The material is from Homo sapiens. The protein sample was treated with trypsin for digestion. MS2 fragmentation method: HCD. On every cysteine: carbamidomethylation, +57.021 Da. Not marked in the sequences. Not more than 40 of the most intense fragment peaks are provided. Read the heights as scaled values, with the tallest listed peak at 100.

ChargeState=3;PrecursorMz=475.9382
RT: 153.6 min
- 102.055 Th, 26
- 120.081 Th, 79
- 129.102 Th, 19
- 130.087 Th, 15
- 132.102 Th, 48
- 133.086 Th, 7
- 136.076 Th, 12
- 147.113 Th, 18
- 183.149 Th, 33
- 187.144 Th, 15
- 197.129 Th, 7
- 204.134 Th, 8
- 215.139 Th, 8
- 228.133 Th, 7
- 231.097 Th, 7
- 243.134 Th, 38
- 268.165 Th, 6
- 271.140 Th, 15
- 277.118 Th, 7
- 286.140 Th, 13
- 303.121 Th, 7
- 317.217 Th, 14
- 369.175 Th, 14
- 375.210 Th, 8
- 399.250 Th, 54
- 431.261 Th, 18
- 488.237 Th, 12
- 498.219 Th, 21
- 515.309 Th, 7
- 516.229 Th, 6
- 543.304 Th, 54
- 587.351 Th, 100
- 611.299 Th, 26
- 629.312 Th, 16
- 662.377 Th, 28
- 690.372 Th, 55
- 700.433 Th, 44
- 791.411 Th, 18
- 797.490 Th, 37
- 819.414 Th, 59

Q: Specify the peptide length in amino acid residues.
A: 14 residues in total.

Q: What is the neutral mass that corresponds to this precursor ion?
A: 1424.793 Da [(m/z − 1.00728) × 3].

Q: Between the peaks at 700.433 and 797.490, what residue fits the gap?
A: Gap 97.057: proline (P), residue mass 97.053.

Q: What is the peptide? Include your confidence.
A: LTEDGLPLGVNLGK
Probability correct: 0.99
Alternative assignments: -

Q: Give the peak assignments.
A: {"102.055": "E immonium", "129.102": "y1-H2O", "130.087": "y1-NH3", "147.113": "y1", "187.144": "a2", "197.129": "b2-H2O", "204.134": "y2", "215.139": "b2", "228.133": "NL internal", "231.097": "TE internal", "268.165": "GLP internal", "271.140": "GVN internal", "286.140": "DGL internal", "317.217": "y3", "399.250": "y8++", "431.261": "y4", "488.237": "a5", "498.219": "b5-H2O", "516.229": "b5", "587.351": "y6", "611.299": "b6-H2O", "629.312": "b6", "700.433": "y7", "797.490": "y8"}